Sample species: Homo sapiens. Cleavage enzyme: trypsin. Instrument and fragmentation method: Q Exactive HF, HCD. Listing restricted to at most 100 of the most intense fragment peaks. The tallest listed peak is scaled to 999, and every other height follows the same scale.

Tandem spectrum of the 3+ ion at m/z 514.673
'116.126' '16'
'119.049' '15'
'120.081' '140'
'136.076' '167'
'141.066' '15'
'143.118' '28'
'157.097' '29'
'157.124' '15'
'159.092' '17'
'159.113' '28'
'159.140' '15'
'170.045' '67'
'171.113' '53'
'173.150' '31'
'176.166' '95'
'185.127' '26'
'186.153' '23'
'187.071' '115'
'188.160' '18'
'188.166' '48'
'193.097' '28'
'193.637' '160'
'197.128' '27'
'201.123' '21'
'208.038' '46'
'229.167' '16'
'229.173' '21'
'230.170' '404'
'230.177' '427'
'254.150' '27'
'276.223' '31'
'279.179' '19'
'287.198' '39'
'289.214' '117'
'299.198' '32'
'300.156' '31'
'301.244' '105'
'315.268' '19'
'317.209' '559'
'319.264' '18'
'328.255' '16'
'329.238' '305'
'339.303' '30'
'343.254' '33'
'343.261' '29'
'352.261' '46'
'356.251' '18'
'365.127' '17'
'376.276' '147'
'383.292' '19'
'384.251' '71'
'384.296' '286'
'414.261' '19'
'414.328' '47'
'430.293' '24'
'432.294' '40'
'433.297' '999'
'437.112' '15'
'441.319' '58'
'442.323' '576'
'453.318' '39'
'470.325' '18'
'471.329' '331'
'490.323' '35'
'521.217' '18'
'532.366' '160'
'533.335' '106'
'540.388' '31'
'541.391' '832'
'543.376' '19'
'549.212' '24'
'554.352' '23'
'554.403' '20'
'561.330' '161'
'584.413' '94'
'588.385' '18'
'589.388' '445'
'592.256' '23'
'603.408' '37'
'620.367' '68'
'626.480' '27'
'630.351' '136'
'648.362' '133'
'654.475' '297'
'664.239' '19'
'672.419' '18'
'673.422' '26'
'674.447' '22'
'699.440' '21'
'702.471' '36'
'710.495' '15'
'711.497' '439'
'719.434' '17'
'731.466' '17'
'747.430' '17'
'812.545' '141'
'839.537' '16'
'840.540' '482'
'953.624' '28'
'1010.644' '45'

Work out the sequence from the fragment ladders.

Precursor m/z = 514.673, charge = 3+, neutral mass = 1540.997 Da.

y series from the C-terminal end, starting value H2O + H+ (19.018):
y1 376.276: +357.258 = K(+229.16)
y2 433.297: +57.021 = G
y3 532.366: +99.069 = V
y4 589.388: +57.022 = G
y5 702.471: +113.083 = L/I
Intact peptide (MH+) less the final y ion: 839.53 = a gap, not read here

b ladder from the N-terminus, baseline proton = 1.007:
b1 329.238: +328.231 = V with the terminal +229.16
b2 442.323: +113.085 = L/I
b3 541.391: +99.068 = V
b4 654.475: +113.084 = L/I
b5 711.497: +57.022 = G
b6 840.540: +129.043 = E
b7 953.624: +113.084 = L/I
b8 1010.644: +57.020 = G
Beyond the last b ion, up to the whole peptide (MH+, less water): 513.35 = a mass that would fit K(+229.16) + R

[+229.1629]-VLVIGELGVGK[+229.1629], calculated mass 1540.996 Da, is the peptide that was matched. The ladders do not distinguish L from I.

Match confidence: 99%
Fragment annotation: 143.118 internal IG-CO, 157.097 internal GV, 171.113 internal IG, 187.071 internal GE, 230.170 tag ion, 300.156 internal IGE, 301.244 a1, 329.238 b1, 376.276 y1, 414.328 a2, 433.297 y2, 442.323 b2, 532.366 y3, 541.391 b3, 589.388 y4, 626.480 a4, 654.475 b4, 702.471 y5, 711.497 b5, 812.545 a6, 840.540 b6, 953.624 b7, 1010.644 b8